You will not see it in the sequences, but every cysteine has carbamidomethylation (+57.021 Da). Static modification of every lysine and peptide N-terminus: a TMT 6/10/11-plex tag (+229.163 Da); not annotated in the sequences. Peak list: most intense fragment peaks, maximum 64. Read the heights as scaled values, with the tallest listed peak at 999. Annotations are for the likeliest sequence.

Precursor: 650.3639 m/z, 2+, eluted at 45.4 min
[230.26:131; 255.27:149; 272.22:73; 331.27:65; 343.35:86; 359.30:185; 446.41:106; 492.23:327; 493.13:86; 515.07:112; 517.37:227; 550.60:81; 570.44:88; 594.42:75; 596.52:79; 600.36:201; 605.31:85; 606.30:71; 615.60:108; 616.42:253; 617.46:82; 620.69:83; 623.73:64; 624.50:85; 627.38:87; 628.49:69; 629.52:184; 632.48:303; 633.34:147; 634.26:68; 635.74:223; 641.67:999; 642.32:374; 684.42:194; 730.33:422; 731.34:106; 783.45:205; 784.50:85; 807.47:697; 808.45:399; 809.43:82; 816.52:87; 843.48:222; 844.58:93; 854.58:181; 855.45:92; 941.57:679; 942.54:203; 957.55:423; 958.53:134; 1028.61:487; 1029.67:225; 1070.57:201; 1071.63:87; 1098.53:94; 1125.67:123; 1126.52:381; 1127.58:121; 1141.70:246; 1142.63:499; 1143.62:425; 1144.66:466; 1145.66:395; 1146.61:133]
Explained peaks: 272.22 [y(2)], 331.27 [a(1)], 343.35 [y(3)], 359.30 [b(1)], 446.41 [b(2)], 517.37 [b(3)], 570.44 [y(5)], 616.42 [b(4)], 617.46 [b(4) isotope], 641.67 [p-H2O++], 684.42 [y(6)], 730.33 [b(5)], 731.34 [b(5) isotope], 783.45 [y(7)], 784.50 [y(7) isotope], 843.48 [b(6)], 844.58 [b(6) isotope], 854.58 [y(8)], 855.45 [y(8) isotope], 941.57 [y(9)], 942.54 [y(9) isotope], 957.55 [b(7)], 958.53 [b(7) isotope], 1028.61 [b(8)], 1029.67 [b(8) isotope], 1125.67 [b(9)]
Proposed peptide: ESAVNLNAPR
Match confidence: very high, 99%
Alternatives: none in contention
Chemical formula: C52[13C]4H95N16[15N]O18
Monoisotopic mass: 1298.7146 Da
Cleavages seen: 9 of 9
Protein's organism: Homo sapiens
Observed mass: 1298.713 Da
Order taken from the database: none

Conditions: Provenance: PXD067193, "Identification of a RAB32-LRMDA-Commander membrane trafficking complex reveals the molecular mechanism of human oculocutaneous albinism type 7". The sample originates from Homo sapiens. Experimental condition: material: GFP-trap pulldown from cultured cells; treatment: GFP-trap pull-down; method: TMT 10plex, high-pH fractionated, SPS-MS3, Proteome Discoverer result file. Protein digestion was performed with trypsin. Fragmentation was carried out by CID. Fragments were measured at unit resolution, so match them within 0.5 m/z.